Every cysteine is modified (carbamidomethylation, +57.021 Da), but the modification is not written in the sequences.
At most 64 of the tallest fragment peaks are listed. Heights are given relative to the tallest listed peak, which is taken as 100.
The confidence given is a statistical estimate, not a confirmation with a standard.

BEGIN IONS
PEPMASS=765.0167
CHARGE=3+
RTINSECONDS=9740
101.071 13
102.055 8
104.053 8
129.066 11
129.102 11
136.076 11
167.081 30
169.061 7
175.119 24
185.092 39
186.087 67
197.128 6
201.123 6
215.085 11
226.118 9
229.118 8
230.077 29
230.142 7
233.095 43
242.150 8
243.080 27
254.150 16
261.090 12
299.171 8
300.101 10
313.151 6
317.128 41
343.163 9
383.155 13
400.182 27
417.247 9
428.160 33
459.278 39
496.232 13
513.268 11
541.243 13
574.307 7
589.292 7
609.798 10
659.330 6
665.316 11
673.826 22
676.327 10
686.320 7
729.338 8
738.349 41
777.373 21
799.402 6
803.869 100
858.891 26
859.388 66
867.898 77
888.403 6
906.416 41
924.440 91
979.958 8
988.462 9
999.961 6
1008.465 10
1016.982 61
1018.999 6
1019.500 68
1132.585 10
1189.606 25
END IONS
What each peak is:
175.119 → y1
459.278 → y3
230.142 → y3^2
574.307 → y4
609.798 → y9^2
673.826 → y10^2
738.349 → y11^2
803.869 → y12^2
867.898 → y13^2
924.440 → y14^2
988.462 → y15^2
1016.982 → y16^2
261.090 → b2
686.320 → y5-NH3
799.402 → y6-NH3
665.316 → y10-NH3^2
729.338 → y11-H2O^2
858.891 → y13-H2O^2
859.388 → y13-NH3^2
979.958 → y15-NH3^2
1008.465 → y16-NH3^2
243.080 → b2-H2O
300.101 → b3-H2O
428.160 → b4-H2O
541.243 → b5-H2O
102.055 → a1
233.095 → a2
186.087 → internal GQ
242.150 → internal QL
299.171 → internal GQL
317.128 → internal MGQ
101.071 → imm. Q
104.053 → imm. M
Peptide candidates:
- EMGQLQMEQCELLEDQRR, 99%
PTMs: only the fixed ones | Error: -0.6 ppm | Share of listed intensity explained: 65% | From protein: Coiled-coil domain-containing protein 136 (CCDC136, Q96JN2) | Measured neutral mass: 2292.028 Da | Residues the ladder does not order: E1-M2, C10-E14, Q16-R17

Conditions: Organism: Homo sapiens. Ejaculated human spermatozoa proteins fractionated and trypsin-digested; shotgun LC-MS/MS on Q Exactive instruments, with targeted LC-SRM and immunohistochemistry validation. Sample conditions: material: ejaculated spermatozoa. Digestion: trypsin. Peptides were fragmented with HCD.